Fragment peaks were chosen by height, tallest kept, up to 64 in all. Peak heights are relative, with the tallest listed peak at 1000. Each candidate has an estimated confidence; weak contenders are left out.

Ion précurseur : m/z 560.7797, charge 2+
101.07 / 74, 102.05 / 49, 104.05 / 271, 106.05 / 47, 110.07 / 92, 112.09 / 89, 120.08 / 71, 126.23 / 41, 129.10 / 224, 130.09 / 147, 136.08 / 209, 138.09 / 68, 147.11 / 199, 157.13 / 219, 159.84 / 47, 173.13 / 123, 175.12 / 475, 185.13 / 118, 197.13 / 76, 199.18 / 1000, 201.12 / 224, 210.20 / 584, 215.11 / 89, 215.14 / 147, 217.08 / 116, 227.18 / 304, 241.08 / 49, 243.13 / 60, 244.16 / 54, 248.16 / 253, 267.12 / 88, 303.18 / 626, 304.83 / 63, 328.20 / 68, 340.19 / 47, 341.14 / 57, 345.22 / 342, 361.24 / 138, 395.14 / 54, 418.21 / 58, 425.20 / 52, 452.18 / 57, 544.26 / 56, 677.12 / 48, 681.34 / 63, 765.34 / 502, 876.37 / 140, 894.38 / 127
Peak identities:
147.11	y1+
425.20	y3+
765.34	y6+
894.38	y7+
227.18	b2+
129.10	y1-H2O+
130.09	y1-NH3+
876.37	y7-H2O+
199.18	a2+
340.19	internal IEP
101.07	immonium Q
102.05	immonium E
136.08	immonium Y
Likeliest peptide: IIEPQDYDK (0.99)
PTMs: none
Chemical formula: C50H77N11O18
Theoretical neutral mass: 1119.5448 Da
Precursor error: +0.0 ppm
Matched intensity: 38%
Organism: Bacillus subtilis
Measured neutral mass: 1119.545 Da
Residues whose order the peaks leave open: P4-D6, Y7-D8

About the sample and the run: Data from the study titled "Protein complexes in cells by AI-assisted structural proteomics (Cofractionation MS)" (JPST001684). This sample is of Bacillus subtilis subsp. subtilis str. 168 origin. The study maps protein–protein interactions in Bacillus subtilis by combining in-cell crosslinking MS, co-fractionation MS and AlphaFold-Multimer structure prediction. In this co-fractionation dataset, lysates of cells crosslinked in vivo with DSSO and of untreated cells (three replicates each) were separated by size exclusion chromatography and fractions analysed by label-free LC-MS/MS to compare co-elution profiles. Proteins were subjected to digestion with trypsin. The instrument was Q Exactive.